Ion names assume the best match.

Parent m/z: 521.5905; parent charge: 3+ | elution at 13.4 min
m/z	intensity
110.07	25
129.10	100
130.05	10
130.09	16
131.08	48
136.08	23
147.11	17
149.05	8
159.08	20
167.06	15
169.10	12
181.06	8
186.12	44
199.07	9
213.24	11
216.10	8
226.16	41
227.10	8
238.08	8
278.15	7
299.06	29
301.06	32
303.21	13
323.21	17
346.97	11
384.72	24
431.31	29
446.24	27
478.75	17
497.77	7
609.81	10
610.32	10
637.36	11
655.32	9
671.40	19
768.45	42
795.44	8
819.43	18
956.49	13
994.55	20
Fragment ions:
129.10  y1-H2O
431.31  y3
110.07  Imm-H
136.08  Imm-Y
819.43  y7
478.75  y8^2
147.11  y1
130.09  y1-NH3
303.21  y2
956.49  y8
130.05  b1
609.81  y10^2
199.07  b2-H2O
Matches:
1. (ac)-SSGAYVHSDADKRK (0.99)
Modified residues: acetylation on the N-terminus
Cleavages seen: 7 of 13
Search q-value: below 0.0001
Order not shown by the fragments: S2-A4, Y5-V6, S8-D11
Apparently also in the isolation window: SAGKPKPEPPKPAMK (3+), giving b2 159.08, b3 216.10, y2 278.15, y4 446.24, y6 671.40, y7 768.45, b8 795.44

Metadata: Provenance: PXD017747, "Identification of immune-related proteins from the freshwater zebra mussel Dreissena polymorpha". Origin (species): Dreissena polymorpha. Protease used: trypsin. Spectra were acquired on Q Exactive HF.